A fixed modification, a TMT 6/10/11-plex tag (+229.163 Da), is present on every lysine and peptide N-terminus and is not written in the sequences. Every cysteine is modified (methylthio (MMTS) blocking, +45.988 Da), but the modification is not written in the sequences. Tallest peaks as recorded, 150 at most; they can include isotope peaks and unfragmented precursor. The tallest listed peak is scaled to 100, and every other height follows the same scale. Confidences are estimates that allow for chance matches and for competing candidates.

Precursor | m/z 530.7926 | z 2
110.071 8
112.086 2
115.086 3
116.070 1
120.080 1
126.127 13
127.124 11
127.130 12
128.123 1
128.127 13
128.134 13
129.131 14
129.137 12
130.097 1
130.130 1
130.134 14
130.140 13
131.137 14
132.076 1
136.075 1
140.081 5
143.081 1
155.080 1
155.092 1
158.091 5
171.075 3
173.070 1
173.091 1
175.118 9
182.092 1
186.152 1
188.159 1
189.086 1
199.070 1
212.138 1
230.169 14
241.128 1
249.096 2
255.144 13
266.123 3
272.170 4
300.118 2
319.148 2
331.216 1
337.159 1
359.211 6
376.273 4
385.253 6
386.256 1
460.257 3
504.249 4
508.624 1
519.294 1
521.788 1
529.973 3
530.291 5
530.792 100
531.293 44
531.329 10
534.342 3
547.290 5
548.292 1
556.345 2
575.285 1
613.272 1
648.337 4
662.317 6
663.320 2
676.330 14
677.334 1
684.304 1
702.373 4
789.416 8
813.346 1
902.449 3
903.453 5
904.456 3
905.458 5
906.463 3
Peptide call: ETSELPR
Certainty: 0.99
Modified residues: only the fixed ones; Elemental formula: C42[13C]4H78N11[15N]O16; Monoisotopic mass: 1059.5763 Da; Intensity explained: 79%; Cleavages seen: 6 of 6; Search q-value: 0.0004; Organism: Rattus norvegicus; Neutral mass: 1059.571 Da; Order not fixed by the main ion series: none
Ion assignments: [(112.086, "immonium R-NH3"), (126.127, "reporter ion"), (127.124, "reporter ion"), (127.130, "reporter ion"), (128.123, "reporter ion"), (128.127, "reporter ion"), (128.134, "reporter ion"), (129.131, "reporter ion"), (129.137, "reporter ion"), (130.130, "reporter ion"), (130.134, "reporter ion"), (130.140, "reporter ion"), (131.137, "reporter ion"), (158.091, "y1-NH3"), (171.075, "internal TS-H2O"), (175.118, "y1"), (189.086, "internal TS"), (230.169, "cleaved tag"), (255.144, "y2-NH3"), (272.170, "y2"), (331.216, "a1"), (359.211, "b1"), (385.253, "y3"), (386.256, "y3 M+1"), (460.257, "b2"), (519.294, "a3"), (521.788, "precursor-H2O^2"), (530.792, "precursor^2"), (531.293, "precursor^2 M+1"), (547.290, "b3"), (548.292, "b3 M+1"), (648.337, "a4"), (676.330, "b4"), (677.334, "b4 M+1"), (702.373, "y6"), (789.416, "b5")]

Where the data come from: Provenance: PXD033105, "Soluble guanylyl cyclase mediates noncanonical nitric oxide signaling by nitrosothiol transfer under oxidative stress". Species listed for the study: Mus musculus and Rattus norvegicus. Peptides were generated by digestion with trypsin. The data come from Q Exactive HF.